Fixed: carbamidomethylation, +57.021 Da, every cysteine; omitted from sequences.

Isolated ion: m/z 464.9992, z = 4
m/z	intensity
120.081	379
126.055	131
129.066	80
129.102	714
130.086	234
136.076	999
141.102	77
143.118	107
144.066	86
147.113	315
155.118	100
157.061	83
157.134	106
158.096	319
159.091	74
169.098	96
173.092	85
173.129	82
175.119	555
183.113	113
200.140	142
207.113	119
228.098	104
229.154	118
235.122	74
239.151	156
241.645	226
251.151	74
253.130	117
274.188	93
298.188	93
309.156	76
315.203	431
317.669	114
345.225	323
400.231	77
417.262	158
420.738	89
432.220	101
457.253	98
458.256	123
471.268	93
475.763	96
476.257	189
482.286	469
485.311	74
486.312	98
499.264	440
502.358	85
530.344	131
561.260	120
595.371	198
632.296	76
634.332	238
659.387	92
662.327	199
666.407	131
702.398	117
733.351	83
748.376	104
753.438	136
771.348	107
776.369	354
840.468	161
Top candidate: VRENYNIQSSALHAVR [0.99]
Modifications: none
Formula: C79H129N27O25
Explained intensity: 51%
Bonds covered: 11 of 15
Precursor neutral mass: 1855.968 Da
Residues whose order the peaks leave open: V1-N4, I7-Q8
Fragment ions:
- b2-NH3^2+, 120.081
- immonium Y, 136.076
- y1, 175.119
- b2-NH3, 239.151
- y4^2+, 241.645
- internal LH, 251.151
- y2, 274.188
- y5^2+, 298.188
- y3, 345.225
- y8^2+, 420.738
- a4, 471.268
- y9-H2O^2+, 475.763
- y9-NH3^2+, 476.257
- y4, 482.286
- b4, 499.264
- y5, 595.371
- a5, 634.332
- b5, 662.327
- y6, 666.407
- b13-NH3^2+, 748.376
- y7, 753.438
- b6, 776.369
- y8, 840.468

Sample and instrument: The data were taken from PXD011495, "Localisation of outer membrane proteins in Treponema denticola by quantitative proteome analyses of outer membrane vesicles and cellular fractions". Taxon: Treponema denticola ATCC 35405. Conditions of this sample: strain: ATCC 35405. Protease used: trypsin. Fragment spectra were generated by HCD and measured on Q Exactive.